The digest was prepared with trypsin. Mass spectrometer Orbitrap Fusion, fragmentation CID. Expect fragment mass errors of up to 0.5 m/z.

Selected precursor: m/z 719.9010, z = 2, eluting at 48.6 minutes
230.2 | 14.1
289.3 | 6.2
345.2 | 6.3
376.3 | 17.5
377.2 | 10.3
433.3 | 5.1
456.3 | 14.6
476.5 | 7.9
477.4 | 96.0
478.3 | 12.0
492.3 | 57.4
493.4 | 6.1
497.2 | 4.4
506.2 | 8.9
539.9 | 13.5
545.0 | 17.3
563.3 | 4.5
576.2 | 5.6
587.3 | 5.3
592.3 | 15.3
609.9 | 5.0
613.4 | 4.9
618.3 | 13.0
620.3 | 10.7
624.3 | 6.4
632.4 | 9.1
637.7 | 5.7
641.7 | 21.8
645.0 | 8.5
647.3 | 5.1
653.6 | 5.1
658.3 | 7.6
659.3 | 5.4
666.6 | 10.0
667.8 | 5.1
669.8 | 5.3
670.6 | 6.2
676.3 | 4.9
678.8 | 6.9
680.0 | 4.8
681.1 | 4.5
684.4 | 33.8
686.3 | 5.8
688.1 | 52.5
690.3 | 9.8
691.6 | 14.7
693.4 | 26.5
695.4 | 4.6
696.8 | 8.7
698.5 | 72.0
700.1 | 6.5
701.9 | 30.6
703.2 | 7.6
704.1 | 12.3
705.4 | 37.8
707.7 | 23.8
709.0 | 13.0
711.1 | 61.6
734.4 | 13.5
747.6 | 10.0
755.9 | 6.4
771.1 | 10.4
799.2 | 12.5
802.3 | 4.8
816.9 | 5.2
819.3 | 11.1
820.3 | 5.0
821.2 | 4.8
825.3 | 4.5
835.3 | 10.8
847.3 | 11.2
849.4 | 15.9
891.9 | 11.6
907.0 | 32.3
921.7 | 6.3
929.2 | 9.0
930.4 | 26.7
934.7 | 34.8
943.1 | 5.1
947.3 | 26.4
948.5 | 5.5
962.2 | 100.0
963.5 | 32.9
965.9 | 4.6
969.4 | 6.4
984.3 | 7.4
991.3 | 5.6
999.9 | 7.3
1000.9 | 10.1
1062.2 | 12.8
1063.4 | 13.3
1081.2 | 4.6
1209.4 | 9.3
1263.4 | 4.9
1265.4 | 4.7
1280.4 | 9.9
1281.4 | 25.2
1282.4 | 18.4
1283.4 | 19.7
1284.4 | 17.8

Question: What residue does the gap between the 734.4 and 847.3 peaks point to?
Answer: Peak-to-peak difference 112.9; matches leucine or isoleucine (L/I), residue mass 113.1.

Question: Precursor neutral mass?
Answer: 1437.787 Da, which is the difference m/z − 1.00728 multiplied by 2.

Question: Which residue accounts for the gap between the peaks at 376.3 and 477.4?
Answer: The spacing of 101.1 matches threonine (T), whose residue mass is 101.0.

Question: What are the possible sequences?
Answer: [TMT6plex]-FDQNLDTK[TMT6plex]
Reliability: confident, 99%
Lower-ranked matches: none

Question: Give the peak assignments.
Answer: 376.3 is y1, 477.4 is y2, 478.3 is y2 13C, 492.3 is b2, 493.4 is b2 13C, 592.3 is y3 or a3, 620.3 is b3, 705.4 is y4, 711.1 is prec-H2O²⁺, 734.4 is b4, 819.3 is y5, 820.3 is y5 13C, 847.3 is b5, 947.3 is y6, 948.5 is y6 13C, 962.2 is b6, 1063.4 is b7

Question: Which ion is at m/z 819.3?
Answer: The peak at m/z 819.3 belongs to y5, i.e. the last 5 residues (NLDTK), charge 1+.